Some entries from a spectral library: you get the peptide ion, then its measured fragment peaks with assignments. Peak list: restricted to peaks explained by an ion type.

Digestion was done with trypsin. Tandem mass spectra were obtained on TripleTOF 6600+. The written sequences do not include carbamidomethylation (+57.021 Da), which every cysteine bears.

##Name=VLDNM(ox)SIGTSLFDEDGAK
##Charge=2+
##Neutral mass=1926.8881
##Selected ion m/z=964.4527
185.167 : 0.085 = a2
328.185 : 0.085 = b3
349.118 : 0.057 = NM(ox)S internal
634.265 : 0.171 = y6
676.301 : 0.085 = b6
771.375 : 0.143 = b7-H2O
781.339 : 0.057 = y7
789.382 : 0.057 = b7
932.456 : 0.085 = precursor-CH4SO++
981.455 : 0.171 = y9
1082.494 : 0.068 = y10
1129.568 : 0.057 = b11-H2O
1139.523 : 1.000 = y11
1252.592 : 0.285 = y12
1339.643 : 0.201 = y13
1486.680 : 0.142 = y14
How sure: 99%

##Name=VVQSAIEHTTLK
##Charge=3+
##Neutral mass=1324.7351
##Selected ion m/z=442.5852
129.102 : 0.196 = y1-H2O
147.112 : 0.042 = y1
171.148 : 0.879 = a2
199.142 : 0.294 = b2
228.132 : 0.098 = VQ internal
555.301 : 1.000 = y10-H2O++
604.842 : 0.147 = y11-H2O++
613.839 : 0.245 = y11++
728.408 : 0.245 = y6
823.468 : 0.042 = y7-H2O
841.472 : 0.147 = y7
912.516 : 0.294 = y8
999.545 : 0.344 = y9
1110.580 : 0.783 = y10-NH3
1127.609 : 0.539 = y10
1325.738 : 0.300 = precursor
How sure: 99%